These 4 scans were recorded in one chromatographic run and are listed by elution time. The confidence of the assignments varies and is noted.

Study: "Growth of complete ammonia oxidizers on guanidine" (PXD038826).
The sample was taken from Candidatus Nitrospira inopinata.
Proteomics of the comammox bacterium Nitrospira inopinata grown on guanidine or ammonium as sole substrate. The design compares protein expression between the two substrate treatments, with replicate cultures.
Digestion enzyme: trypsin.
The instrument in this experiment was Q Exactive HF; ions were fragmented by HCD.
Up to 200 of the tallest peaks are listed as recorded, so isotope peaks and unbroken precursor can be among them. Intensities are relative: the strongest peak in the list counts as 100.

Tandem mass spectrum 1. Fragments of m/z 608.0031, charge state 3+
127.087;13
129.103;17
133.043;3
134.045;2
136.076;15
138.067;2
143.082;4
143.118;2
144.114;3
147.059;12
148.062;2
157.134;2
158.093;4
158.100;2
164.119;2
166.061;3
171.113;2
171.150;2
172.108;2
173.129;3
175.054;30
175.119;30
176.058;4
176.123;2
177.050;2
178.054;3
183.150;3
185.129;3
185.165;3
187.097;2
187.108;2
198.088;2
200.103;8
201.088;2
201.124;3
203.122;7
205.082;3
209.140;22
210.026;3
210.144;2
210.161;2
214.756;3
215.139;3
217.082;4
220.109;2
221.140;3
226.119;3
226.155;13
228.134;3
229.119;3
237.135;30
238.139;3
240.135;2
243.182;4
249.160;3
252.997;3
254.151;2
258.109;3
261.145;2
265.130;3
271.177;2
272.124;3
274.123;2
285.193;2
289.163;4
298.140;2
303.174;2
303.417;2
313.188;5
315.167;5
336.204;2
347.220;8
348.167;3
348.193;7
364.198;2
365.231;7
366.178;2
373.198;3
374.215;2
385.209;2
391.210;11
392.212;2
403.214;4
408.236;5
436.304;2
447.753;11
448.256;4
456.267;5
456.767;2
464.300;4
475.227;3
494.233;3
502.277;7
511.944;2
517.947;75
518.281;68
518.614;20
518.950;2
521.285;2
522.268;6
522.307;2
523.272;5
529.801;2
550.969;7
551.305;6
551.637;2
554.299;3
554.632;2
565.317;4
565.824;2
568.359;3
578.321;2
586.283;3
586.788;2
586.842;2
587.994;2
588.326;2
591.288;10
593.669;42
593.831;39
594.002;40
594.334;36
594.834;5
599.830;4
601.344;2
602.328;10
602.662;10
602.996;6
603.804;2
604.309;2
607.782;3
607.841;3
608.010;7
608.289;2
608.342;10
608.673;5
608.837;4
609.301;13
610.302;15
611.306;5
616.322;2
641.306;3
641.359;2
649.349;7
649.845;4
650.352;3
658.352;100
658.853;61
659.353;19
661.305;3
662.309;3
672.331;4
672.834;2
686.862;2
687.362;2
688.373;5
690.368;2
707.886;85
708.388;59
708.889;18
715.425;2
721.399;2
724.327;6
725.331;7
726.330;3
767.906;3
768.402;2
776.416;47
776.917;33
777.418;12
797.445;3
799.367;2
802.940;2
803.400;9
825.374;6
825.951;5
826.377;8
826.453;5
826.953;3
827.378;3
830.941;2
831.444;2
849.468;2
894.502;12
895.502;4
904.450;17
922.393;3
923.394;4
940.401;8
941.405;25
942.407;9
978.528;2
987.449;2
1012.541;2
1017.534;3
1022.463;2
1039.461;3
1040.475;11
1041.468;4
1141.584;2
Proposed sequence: K(+43.01)VHVEGAFPGVRVPMR
How sure: 85%
Could also be: something unlisted (15%)
PTMs: carbamylation on K1 | Calculated monoisotopic mass: 1820.9832 Da | Protein: Phosphomethylpyrimidine synthase (thiC, A0A0S4KUR0) | Position in protein: 38-53
Annotation:
ion	m/z
b(2)-H2O 2+	127.087
a(1)	144.114
y(1)-NH3	158.093
y(1)	175.119
y(1) M+1	176.123
int. VE-CO	201.124
int. VH-CO	209.140
int. VH-CO M+1	210.144
int. VE	229.119
int. VH	237.135
int. VH M+1	238.139
a(2)	243.182
b(2)-NH3	254.151
int. EGA	258.109
b(2)	271.177
int. VHV	336.204
int. HVE-H2O	348.167
int. HVE	366.178
b(3)-NH3	391.210
b(3)-NH3 M+1	392.212
y(3)	403.214
b(3)	408.236
y(8)-NH3 2+	447.753
y(8)-NH3 2+ M+1	448.256
y(8) 2+	456.267
y(8) 2+ M+1	456.767
y(4)	502.277
y(14) 3+	517.947
y(14) 3+ M+1	518.281
y(14) 3+ M+2	518.614
y(14) 3+ M+3	518.950
y(9)-NH3 2+	521.285
y(9) 2+	529.801
y(15) 3+	550.969
y(15) 3+ M+1	551.305
y(15) 3+ M+2	551.637
y(10) 2+	565.317
y(11) 2+	593.831
y(11) 2+ M+1	594.334
y(11) 2+ M+2	594.834
prec-NH3 3+	602.328
prec-NH3 3+ M+1	602.662
prec-NH3 3+ M+2	602.996
y(5)-NH3	641.359
y(12)-H2O 2+	649.349
y(12)-H2O 2+ M+1	649.845
y(12)-H2O 2+ M+2	650.352
y(12) 2+	658.352
y(12) 2+ M+1	658.853
y(12) 2+ M+2	659.353
y(13) 2+	707.886
y(13) 2+ M+1	708.388
y(13) 2+ M+2	708.889
y(14)-NH3 2+	767.906
y(14)-NH3 2+ M+1	768.402
y(14) 2+	776.416
y(14) 2+ M+1	776.917
y(14) 2+ M+2	777.418
y(7)-NH3	797.445
y(15) 2+	825.951
y(15) 2+ M+1	826.453
y(15) 2+ M+2	826.953
y(8)-NH3	894.502
y(8)-NH3 M+1	895.502

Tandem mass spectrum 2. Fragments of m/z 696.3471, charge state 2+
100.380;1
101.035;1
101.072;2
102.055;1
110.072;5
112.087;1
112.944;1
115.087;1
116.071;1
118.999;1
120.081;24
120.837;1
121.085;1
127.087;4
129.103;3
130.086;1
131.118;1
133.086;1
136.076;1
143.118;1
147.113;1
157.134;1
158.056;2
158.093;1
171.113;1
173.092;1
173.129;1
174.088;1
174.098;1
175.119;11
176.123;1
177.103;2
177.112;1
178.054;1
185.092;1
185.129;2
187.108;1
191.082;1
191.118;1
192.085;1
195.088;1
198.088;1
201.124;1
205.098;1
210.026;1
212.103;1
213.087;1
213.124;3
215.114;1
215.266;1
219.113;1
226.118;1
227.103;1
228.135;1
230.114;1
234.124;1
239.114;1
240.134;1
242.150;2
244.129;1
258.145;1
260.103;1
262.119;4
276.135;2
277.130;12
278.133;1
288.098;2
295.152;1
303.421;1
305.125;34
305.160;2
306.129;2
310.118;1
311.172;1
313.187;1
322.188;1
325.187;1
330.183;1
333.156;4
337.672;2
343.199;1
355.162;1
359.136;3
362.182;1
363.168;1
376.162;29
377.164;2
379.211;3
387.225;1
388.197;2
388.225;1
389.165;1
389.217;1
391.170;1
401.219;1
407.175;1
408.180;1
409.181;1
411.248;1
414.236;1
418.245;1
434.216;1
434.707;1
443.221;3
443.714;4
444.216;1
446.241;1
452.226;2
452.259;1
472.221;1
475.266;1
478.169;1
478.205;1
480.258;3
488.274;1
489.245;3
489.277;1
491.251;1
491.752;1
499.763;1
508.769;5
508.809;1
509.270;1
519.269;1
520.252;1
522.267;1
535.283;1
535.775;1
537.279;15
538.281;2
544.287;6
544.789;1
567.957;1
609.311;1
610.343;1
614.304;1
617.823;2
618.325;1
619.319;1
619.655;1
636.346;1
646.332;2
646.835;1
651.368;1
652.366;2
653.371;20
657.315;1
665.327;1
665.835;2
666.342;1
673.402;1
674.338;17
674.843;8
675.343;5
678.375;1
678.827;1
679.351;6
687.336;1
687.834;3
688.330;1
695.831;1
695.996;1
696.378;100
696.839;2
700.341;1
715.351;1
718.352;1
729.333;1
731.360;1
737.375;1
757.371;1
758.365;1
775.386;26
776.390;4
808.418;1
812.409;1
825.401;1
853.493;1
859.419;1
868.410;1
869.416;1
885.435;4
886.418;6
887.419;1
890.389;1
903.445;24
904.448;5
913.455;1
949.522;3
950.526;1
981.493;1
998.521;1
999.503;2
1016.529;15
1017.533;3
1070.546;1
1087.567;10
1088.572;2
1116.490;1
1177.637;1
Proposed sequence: (+43.01)-GGFALQTHGTGFR
How sure: 90%
PTMs: carbamylation on the N-terminus | Calculated monoisotopic mass: 1390.6742 Da | Protein: Sulfatase-modifying factor enzyme-like domain-containing protein (NITINOP_1131, A0A0S4KSF3) | Position in protein: 258-270
Annotation:
ion	m/z
b(1)	101.035
Q immonium	101.072
H immonium	110.072
R-NH3 immonium	112.087
F immonium	120.081
F immonium M+1	121.085
int. AL-CO	157.134
b(2)	158.056
y(1)-NH3	158.093
y(1)	175.119
y(1) M+1	176.123
int. GF-CO	177.103
int. AL	185.129
int. FA-CO	191.118
int. HG	195.088
int. GF	205.098
int. QT-H2O	212.103
int. FA	219.113
int. QT	230.114
int. TH	239.114
int. LQ	242.150
int. GFA	276.135
a(3)	277.130
a(3) M+1	278.133
b(3)	305.125
y(2)-NH3	305.160
b(3) M+1	306.129
int. ALQ	313.187
y(2)	322.188
int. LQT-H2O	325.187
y(6) 2+	337.672
int. LQT	343.199
y(3)-NH3	362.182
int. GTGF	363.168
b(4)	376.162
b(4) M+1	377.164
y(3)	379.211
y(7) 2+	388.197
int. GFAL	389.217
int. ALQT	414.236
y(8)-H2O 2+	443.221
y(8)-NH3 2+	443.714
y(8)-NH3 2+ M+1	444.216
y(8) 2+	452.226
y(4)	480.258
b(5)	489.245
y(9)-H2O 2+	499.763
y(9) 2+	508.769
y(9) 2+ M+1	509.270
y(5)-H2O	519.269
y(5)-NH3	520.252
y(10)-H2O 2+	535.283
y(10)-NH3 2+	535.775
y(5)	537.279
y(5) M+1	538.281
y(10) 2+	544.287
y(10) 2+ M+1	544.789
y(11)-NH3 2+	609.311
y(11) 2+	617.823
y(11) 2+ M+1	618.325
y(12) 2+	646.332
y(12) 2+ M+1	646.835
y(6)-NH3	657.315
y(6)	674.338
y(6) M+1	675.343
prec-H2O 2+	687.336
prec-NH3 2+	687.834
prec-NH3 2+ M+1	688.330
b(7)-H2O	700.341
b(7)	718.352
y(7)-H2O	757.371
y(7)-NH3	758.365
y(7)	775.386
y(7) M+1	776.390
y(8)-H2O	885.435
y(8)-NH3	886.418
y(8)-NH3 M+1	887.419
y(8)	903.445
y(8) M+1	904.448
y(9)-H2O	998.521
y(9)-NH3	999.503
y(9)	1016.529
y(9) M+1	1017.533
y(10)-NH3	1070.546
y(10)	1087.567
y(10) M+1	1088.572

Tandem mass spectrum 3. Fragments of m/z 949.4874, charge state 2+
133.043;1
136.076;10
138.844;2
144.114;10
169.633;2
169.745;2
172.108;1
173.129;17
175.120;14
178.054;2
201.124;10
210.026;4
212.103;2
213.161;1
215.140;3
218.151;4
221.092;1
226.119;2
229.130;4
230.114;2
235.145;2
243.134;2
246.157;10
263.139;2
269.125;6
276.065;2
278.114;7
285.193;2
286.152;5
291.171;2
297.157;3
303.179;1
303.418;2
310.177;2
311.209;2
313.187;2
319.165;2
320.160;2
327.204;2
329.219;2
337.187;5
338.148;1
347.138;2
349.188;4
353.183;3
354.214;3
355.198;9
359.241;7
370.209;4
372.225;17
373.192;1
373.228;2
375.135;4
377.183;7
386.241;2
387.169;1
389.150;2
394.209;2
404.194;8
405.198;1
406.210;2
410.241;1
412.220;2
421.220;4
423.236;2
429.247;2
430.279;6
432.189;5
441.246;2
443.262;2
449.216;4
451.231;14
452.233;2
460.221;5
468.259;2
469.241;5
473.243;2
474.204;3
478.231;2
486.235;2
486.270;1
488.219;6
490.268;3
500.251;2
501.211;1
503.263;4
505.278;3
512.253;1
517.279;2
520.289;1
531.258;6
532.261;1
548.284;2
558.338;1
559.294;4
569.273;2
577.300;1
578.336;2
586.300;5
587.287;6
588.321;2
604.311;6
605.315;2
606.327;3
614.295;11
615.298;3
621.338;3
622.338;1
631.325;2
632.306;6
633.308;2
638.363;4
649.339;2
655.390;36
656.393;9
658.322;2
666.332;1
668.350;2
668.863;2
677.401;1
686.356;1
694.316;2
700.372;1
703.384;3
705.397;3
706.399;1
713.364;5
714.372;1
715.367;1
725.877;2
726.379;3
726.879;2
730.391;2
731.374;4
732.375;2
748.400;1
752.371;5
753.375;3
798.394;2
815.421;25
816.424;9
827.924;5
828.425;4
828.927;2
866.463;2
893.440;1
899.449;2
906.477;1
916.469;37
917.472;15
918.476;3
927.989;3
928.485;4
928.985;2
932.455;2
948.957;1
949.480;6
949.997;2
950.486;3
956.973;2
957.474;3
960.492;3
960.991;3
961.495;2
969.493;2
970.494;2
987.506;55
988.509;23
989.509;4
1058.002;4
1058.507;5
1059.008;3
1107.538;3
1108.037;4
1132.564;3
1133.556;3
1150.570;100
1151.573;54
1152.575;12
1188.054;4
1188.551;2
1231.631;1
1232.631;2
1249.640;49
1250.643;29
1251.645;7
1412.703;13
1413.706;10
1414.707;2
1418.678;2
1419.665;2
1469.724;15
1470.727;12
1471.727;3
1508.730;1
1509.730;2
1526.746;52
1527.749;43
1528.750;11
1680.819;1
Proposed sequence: SLK(+43.01)GGYVYATC(+57.02)PQALAR
How sure: 80%
Could also be: (+43.01)-SLKGGYVYATC(+57.02)PQALAR (5%)
Positional isomers that this scan does not fully resolve.
Protein: CRISPR type III-B/RAMP module RAMP protein Cmr4 (NITINOP_1041, A0A0S4KRR3) | Position in protein: 97-113
Annotation under the best match:
ion	m/z
C(cam) immonium	133.043
Y immonium	136.076
a(2)	173.129
y(1)	175.120
b(2)	201.124
int. GY	221.092
int. PQ	226.119
y(2)-NH3	229.130
int. YV-CO	235.145
y(2)	246.157
int. YV	263.139
int. GGY	278.114
int. LK(+43.01)	285.193
int. K(+43.01)GG	286.152
int. PQA	297.157
int. QAL	313.187
int. GYV	320.160
b(3)-H2O	354.214
b(3)-NH3	355.198
y(3)	359.241
b(3)	372.225
b(3) M+1	373.228
int. GGYV	377.183
int. PQAL	410.241
b(4)-NH3	412.220
b(4)	429.247
y(4)	430.279
int. K(+43.01)GGY	449.216
b(5)-H2O	468.259
b(5)-NH3	469.241
b(5)	486.270
y(5)	558.338
a(6)	621.338
a(6) M+1	622.338
b(6)-H2O	631.325
b(6)-NH3	632.306
b(6)-NH3 M+1	633.308
y(6)-NH3	638.363
b(6)	649.339
y(6)	655.390
y(6) M+1	656.393
b(7)-H2O	730.391
b(7)-NH3	731.374
b(7)-NH3 M+1	732.375
b(7)	748.400
y(7)-NH3	798.394
y(7)	815.421
y(7) M+1	816.424
y(8)-NH3	899.449
y(8)	916.469
y(8) M+1	917.472
y(8) M+2	918.476
prec 2+	949.480
y(9)-H2O	969.493
y(9)-H2O M+1	970.494
y(9)	987.506
y(9) M+1	988.509
y(9) M+2	989.509
y(10)-H2O	1132.564
y(10)	1150.570
y(10) M+1	1151.573
y(10) M+2	1152.575
y(11)-H2O	1231.631
y(11)-H2O M+1	1232.631
y(11)	1249.640
y(11) M+1	1250.643
y(11) M+2	1251.645
y(12)	1412.703
y(12) M+1	1413.706
y(12) M+2	1414.707
y(13)	1469.724
y(13) M+1	1470.727
y(13) M+2	1471.727
y(14)-H2O	1508.730
y(14)-NH3	1509.730
y(14)	1526.746
y(14) M+1	1527.749
y(14) M+2	1528.750
y(15)-NH3	1680.819

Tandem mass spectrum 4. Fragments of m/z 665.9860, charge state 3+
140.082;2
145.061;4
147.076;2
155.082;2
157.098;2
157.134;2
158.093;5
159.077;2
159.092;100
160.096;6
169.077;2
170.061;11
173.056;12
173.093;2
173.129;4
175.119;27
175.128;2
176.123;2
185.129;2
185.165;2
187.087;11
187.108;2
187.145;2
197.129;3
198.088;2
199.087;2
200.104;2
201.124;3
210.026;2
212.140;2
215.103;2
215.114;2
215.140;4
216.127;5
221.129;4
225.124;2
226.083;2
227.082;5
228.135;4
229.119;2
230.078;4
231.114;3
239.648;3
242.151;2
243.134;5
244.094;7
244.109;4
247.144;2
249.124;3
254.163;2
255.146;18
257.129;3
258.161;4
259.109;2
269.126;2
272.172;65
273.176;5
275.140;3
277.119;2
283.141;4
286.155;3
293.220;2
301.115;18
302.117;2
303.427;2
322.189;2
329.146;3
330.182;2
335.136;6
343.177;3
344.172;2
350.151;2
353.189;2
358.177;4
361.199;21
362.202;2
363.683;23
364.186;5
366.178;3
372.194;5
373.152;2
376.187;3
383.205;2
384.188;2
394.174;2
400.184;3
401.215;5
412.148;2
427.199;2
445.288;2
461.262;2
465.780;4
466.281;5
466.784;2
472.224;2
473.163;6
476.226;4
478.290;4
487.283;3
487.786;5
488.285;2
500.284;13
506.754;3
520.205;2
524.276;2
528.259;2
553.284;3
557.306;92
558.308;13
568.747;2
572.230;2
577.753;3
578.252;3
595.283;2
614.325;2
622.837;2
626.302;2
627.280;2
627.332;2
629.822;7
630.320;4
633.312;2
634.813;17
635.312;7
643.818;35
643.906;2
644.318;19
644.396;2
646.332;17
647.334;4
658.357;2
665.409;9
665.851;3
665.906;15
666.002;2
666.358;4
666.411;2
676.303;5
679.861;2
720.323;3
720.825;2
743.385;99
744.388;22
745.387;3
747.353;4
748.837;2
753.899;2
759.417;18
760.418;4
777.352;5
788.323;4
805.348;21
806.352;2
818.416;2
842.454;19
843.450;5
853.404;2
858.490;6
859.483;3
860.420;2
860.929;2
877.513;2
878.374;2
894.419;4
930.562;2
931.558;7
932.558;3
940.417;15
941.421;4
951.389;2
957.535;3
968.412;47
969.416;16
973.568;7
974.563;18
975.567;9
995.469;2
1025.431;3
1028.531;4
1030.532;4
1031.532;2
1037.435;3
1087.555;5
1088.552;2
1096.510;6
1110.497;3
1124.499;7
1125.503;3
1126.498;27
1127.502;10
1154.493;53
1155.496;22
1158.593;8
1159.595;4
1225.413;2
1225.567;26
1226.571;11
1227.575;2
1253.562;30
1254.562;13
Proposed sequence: (+27.99)-FTNEREYWVWGVEPR
How sure: 65%
Could also be: something unlisted (35%)
Annotation:
ion	m/z
int. GV	157.098
y(1)-NH3	158.093
W immonium	159.092
W immonium M+1	160.096
y(1)	175.119
y(1) M+1	176.123
int. VE-CO	201.124
int. NE-H2O	226.083
int. VE	229.119
int. NE	244.094
int. WG	244.109
a(2)	249.124
y(2)-H2O	254.163
y(2)-NH3	255.146
int. WV-CO	258.161
b(2)-H2O	259.109
y(2)	272.172
y(2) M+1	273.176
b(2)	277.119
int. WV	286.155
int. VWG	343.177
int. YW	350.151
y(6)-NH3 2+	363.683
y(6)-NH3 2+ M+1	364.186
y(6) 2+	372.194
b(3)-H2O	373.152
y(3)-H2O	383.205
y(3)-NH3	384.188
b(6)-H2O 2+	394.174
y(3)	401.215
int. WGVE	472.224
y(4)	500.284
b(4)	520.205
y(5)	557.306
y(5) M+1	558.308
b(8)-H2O 2+	568.747
b(8) 2+	577.753
b(8) 2+ M+1	578.252
b(9) 2+	627.280
b(5)	676.303
b(10) 2+	720.323
b(10) 2+ M+1	720.825
y(6)	743.385
y(6) M+1	744.388
y(6) M+2	745.387
b(11) 2+	748.837
a(6)	777.352
b(6)-NH3	788.323
b(6)	805.348
b(6) M+1	806.352
y(7)	842.454
y(7) M+1	843.450
y(13) 2+	860.420
y(13) 2+ M+1	860.929
a(7)	940.417
a(7) M+1	941.421
b(7)-NH3	951.389
b(7)	968.412
b(7) M+1	969.416
y(8)	1028.531
a(8)	1126.498
a(8) M+1	1127.502
b(8)	1154.493
b(8) M+1	1155.496
a(9)	1225.567
a(9) M+1	1226.571
a(9) M+2	1227.575
b(9)	1253.562
b(9) M+1	1254.562